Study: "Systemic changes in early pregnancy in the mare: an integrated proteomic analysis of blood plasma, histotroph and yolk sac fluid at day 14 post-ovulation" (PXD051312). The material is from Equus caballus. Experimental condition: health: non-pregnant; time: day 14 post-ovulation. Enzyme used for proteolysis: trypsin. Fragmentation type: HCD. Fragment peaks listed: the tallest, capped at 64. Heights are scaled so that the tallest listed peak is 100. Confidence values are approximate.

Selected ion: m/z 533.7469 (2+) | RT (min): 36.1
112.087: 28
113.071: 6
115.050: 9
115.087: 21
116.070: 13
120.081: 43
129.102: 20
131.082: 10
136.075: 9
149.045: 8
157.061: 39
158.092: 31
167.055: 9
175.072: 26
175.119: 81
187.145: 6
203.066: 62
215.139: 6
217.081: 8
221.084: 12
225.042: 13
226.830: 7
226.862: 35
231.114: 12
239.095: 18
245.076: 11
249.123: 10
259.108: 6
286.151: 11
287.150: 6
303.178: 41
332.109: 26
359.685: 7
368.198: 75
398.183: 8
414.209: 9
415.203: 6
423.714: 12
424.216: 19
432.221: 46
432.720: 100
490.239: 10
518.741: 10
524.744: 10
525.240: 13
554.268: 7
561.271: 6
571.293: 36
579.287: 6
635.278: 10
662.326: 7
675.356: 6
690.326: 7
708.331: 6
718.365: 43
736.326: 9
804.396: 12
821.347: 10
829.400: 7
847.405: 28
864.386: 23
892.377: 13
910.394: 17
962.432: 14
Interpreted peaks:
m/z 175.119: y1 +R
m/z 303.178: y3 +GA
m/z 432.221: y4 +E
m/z 368.198: y6 2+ +FR
m/z 432.720: y7 2+ +E
m/z 203.066: b2 +SD
m/z 332.109: b3 +E
m/z 635.278: b5 +FR
m/z 821.347: b7 +EG
m/z 892.377: b8 +A
m/z 158.092: y1-NH3
m/z 286.151: y3-NH3
m/z 414.209: y4-H2O
m/z 571.293: y5-NH3
m/z 718.365: y6-NH3
m/z 359.685: y6-NH3 2+
m/z 847.405: y7-NH3
m/z 423.714: y7-H2O 2+
m/z 962.432: y8-NH3
m/z 175.072: a2
m/z 864.386: a8
m/z 524.744: precursor-H2O 2+
m/z 525.240: precursor-NH3 2+
m/z 217.081: internal-DE-CO
m/z 245.076: internal-DE
m/z 490.239: internal-FREG
m/z 112.087: imm. R-NH3
m/z 120.081: imm. F
Interpretation: SDEFREGAR
Estimated confidence: confident
Modifications: none
Precursor mass error: -4.4 ppm
Share of listed intensity explained: 67%
Species: Equus caballus
Residues whose order the peaks leave open: S1-D2, F4-R5